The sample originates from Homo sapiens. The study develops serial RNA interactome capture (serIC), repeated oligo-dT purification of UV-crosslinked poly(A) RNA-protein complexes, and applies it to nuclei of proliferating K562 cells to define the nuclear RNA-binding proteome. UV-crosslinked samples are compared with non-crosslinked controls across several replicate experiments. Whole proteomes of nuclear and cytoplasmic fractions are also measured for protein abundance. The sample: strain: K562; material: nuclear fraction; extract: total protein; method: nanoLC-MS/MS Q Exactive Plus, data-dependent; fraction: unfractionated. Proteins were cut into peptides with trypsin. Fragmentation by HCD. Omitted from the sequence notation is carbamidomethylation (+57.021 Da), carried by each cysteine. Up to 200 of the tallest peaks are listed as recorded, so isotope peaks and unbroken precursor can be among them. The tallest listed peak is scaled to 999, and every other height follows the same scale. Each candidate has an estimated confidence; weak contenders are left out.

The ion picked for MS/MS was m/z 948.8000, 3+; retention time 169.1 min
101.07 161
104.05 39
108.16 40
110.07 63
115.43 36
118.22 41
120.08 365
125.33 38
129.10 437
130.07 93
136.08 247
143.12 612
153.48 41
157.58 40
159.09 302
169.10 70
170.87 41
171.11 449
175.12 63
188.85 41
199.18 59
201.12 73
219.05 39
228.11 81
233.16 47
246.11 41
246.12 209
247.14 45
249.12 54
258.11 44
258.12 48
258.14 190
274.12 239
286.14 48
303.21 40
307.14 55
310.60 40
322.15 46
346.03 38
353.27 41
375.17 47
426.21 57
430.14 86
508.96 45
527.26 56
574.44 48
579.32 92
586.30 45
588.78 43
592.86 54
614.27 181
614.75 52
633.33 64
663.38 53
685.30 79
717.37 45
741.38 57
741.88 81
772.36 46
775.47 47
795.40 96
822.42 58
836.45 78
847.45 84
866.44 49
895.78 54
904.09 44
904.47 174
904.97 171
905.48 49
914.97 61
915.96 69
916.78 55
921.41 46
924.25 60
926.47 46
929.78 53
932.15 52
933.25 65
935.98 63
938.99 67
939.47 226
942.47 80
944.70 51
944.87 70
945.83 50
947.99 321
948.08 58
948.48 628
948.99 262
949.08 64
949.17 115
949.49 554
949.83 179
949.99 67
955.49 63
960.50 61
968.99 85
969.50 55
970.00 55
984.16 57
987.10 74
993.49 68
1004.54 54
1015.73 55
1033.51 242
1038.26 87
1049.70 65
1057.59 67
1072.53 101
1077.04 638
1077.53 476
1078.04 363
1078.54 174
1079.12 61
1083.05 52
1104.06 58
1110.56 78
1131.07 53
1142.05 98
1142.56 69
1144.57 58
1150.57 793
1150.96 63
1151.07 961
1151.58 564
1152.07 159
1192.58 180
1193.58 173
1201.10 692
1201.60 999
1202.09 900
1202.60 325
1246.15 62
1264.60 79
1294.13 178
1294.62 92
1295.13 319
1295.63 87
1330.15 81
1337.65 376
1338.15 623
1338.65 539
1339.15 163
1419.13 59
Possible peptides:
* AVSWTFSEENVIREFNLNELYQR [99%]
Modified residues: none | Molecular formula: C128H190N34O40 | Monoisotopic mass: 2843.3879 Da | Error: -3.4 ppm | Explained intensity: 62% | Cleavages seen: 13 of 22 | From protein: Thioredoxin-related transmembrane protein 2 (TMX2, Q9Y320) | Protein positions: 241-263 | Protein's organism: Homo sapiens | Observed mass: 2843.378 Da
Labelled peaks: 101.07 is Imm-Q, 120.08 is Imm-F, 136.08 is Imm-Y, 143.12 is a2, 159.09 is Imm-W, 171.11 is b2, 175.12 is y1, 246.12 is internal SW-CO, 249.12 is internal TF, 258.14 is b3, 274.12 is internal SW, 375.17 is internal SWT, 426.21 is b4-H2O, 527.26 is b5-H2O, 579.32 is y4, 741.38 is y11 2+, 741.88 is y11 2+ M+1, 822.42 is y6, 847.45 is y13 2+, 904.47 is y14 2+, 904.97 is y14 2+ M+1, 905.48 is y14 2+ M+2, 960.50 is y15-NH3 2+, 968.99 is y15 2+, 969.50 is y15 2+ M+1, 970.00 is y15 2+ M+2, 1033.51 is y16 2+, 1077.04 is y17 2+, 1077.53 is y17 2+ M+1, 1078.04 is y17 2+ M+2, 1078.54 is y17 2+ M+3, 1142.05 is y18-NH3 2+, 1142.56 is y18-NH3 2+ M+1, 1150.57 is y18 2+, 1151.07 is y18 2+ M+1, 1151.58 is y18 2+ M+2, 1152.07 is y18 2+ M+3, 1192.58 is y19-NH3 2+, 1201.10 is y19 2+, 1201.60 is y19 2+ M+1, 1202.09 is y19 2+ M+2, 1202.60 is y19 2+ M+3, 1294.13 is y20 2+, 1294.62 is y20 2+ M+1, 1337.65 is y21 2+, 1338.15 is y21 2+ M+1, 1338.65 is y21 2+ M+2, 1339.15 is y21 2+ M+3